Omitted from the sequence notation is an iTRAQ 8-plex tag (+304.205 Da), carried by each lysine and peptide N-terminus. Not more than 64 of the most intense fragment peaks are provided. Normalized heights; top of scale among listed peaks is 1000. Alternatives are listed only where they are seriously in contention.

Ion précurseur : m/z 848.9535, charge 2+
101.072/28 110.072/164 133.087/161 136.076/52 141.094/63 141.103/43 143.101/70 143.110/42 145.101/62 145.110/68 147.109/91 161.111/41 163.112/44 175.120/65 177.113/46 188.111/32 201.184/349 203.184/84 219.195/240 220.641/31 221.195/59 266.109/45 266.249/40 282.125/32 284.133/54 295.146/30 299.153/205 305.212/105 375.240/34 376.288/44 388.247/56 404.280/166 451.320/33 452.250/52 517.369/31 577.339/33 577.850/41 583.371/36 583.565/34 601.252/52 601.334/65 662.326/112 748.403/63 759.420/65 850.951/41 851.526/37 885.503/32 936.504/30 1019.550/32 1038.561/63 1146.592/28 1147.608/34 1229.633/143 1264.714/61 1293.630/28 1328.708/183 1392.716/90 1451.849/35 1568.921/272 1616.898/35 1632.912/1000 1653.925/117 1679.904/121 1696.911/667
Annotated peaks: 175.120 is y1; 375.240 is y3; 601.334 is y5; 748.403 is y6; 1146.592 is y10; 1293.630 is y11; 404.280 is b1; 1229.633 is y11-CH4SO; 376.288 is a1; 1696.911 is p; 101.072 is Q immonium; 305.212 is whole tag
Plausible peptides:
1. VM[+15.9949]GNQVFPEVTR 90%
Modified residues: oxidation on M2; Precursor error: +0.2 ppm; Intensity explained: 23%; Cleavages seen: 6 of 11; From protein: Plakophilin-1 (PKP1, Q13835); Organism: Homo sapiens; Observed mass: 1695.892 Da; Residues the ladder does not order: G3-V6, P8-E9, V10-T11

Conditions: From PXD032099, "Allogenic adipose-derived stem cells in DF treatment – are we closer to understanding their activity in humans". Sample organism: Homo sapiens. Experimental condition: material: wound scraping; clinical group: neuropathic diabetic foot ulcer. Cleaved with trypsin. Instrument | Q Exactive. The software merged each recognised isotope cluster into one peak at charge 1.